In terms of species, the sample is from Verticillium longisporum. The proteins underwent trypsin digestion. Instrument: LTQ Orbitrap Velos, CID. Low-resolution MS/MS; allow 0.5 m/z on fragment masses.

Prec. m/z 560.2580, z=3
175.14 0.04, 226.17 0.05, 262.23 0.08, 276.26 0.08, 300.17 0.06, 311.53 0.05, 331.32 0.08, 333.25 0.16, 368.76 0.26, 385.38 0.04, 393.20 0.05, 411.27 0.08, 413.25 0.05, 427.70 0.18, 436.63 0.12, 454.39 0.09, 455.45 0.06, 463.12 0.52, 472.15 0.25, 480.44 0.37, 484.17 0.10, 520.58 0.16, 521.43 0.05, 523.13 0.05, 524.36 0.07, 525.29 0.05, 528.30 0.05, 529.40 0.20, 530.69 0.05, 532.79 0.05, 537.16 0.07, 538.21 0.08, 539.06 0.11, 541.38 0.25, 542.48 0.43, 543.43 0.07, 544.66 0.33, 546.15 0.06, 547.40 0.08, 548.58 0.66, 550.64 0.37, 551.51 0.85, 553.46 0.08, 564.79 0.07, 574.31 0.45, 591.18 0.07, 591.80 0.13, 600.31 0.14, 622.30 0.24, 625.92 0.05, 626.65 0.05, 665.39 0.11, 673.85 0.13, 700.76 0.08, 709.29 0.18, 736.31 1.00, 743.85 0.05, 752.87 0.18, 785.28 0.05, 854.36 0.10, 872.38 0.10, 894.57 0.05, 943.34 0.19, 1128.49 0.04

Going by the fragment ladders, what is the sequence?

A precursor at m/z 560.2580 with charge 3+ means a neutral mass of 1677.752 Da.

y series, reading in from the C-terminus, initial value water plus a proton (19.018):
y1 175.14: +156.12 = R
y2 262.23: +87.09 = S
y3 333.25: +71.02 = A
y4 480.44: +147.19 = a gap consistent with F, or M(+15.99)
y5 551.51: +71.07 = A
y6 622.30: +70.79 = A
y7 736.31: +114.01 = N
y9 894.57: +158.26 = a gap consistent with A + S, or G + T
The last y ion falls 784.19 short of MH+, which corresponds to an unassigned stretch

b series | from N-terminus | start H+ (1.007):
b? 411.27: +410.26 = an unassigned stretch
b? 574.31: +163.04 = Y
b? 785.28: +210.97 = a gap consistent with N + P
b? 872.38: +87.10 = S
b? 943.34: +70.96 = A
b? 1128.49: +185.15 = a gap consistent with A + N, or G + K/Q

The steps fix <410.26>Y<210.97>SANAA<147.19>ASR, where a mass stands for residues that they leave open.

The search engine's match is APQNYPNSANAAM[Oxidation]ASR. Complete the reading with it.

- APQN: calculated 410.191, observed 410.26
- PN: calculated 211.096, observed 210.97
- M[Oxidation]: calculated 147.035, observed 147.19
Peptide mass: 1677.753 Da (calculated).

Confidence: 0.99
Fragment ions: y1 175.14; y2 262.23; y3 333.25; y4 480.44; y5 551.51; y5^2 276.26; y6 622.30; y7 736.31; y7^2 368.76; y9 894.57; y11^2 553.46; b4 411.27; b5 574.31; b7 785.28; b8 872.38; b8^2 436.63; b9 943.34; b9^2 472.15; b10^2 529.40; b11 1128.49; b11^2 564.79; b12^2 600.31; b13^2 673.85; b14^2 709.29; b15^2 752.87; y12-H2O^2 625.92; b8-H2O 854.36; b8-H2O^2 427.70; b10-H2O^2 520.58; b15-H2O^2 743.85; b9-H2O^2 or y4-NH3 463.12